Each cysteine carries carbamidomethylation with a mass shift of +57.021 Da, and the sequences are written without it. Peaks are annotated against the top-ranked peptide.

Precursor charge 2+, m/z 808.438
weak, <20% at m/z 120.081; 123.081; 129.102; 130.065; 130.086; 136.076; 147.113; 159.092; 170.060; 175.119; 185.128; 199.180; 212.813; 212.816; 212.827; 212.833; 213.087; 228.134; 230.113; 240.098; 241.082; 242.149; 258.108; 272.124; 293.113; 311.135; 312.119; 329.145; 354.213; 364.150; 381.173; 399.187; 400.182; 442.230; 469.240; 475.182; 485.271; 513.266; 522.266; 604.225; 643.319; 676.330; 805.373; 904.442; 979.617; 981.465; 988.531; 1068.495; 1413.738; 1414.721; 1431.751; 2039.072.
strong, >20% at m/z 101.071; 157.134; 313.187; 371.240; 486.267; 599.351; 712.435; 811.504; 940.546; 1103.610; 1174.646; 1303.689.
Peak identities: immonium Q = 101.071, immonium Y = 136.076, a2 = 157.134, y1 = 175.119, b2 = 185.128, internal DP = 213.087, internal QE-CO = 230.113, internal QE-H2O = 240.098, internal IQ = 242.149, internal QE = 258.108, internal YE = 293.113, internal QEA-H2O = 311.135, b3 = 313.187, internal QEA = 329.145, y3-NH3 = 354.213, internal EAY = 364.150, y3 = 371.240, b4 = 442.230, y4-NH3 = 469.240, a5 = 485.271, y4 = 486.267, b5 = 513.266, y5 = 599.351, b6 = 676.330, y6 = 712.435, b7 = 805.373, y7 = 811.504, b8 = 904.442, y8 = 940.546, y9 = 1103.610, y10 = 1174.646, y11 = 1303.689, y12-H2O = 1413.738, y12-NH3 = 1414.721, y12 = 1431.751
Candidate: AIQEAYEVLIDPVR
Confidence in the match: confident, 99%
Modified residues: none
Chemical formula: C73H118N18O23
Intensity explained: 84%
Neutral mass: 1614.861 Da

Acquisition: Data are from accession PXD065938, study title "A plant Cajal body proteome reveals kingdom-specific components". In terms of species, the sample is from Nicotiana benthamiana. Recorded for this sample: material: leaf; extract: streptavidin-enriched biotinylated proteins; treatment: biotin labelling; method: Q Exactive HF, top7; pooled peak list. Digestion protease: trypsin. Charge deconvolution was applied to those fragments whose charge was readable.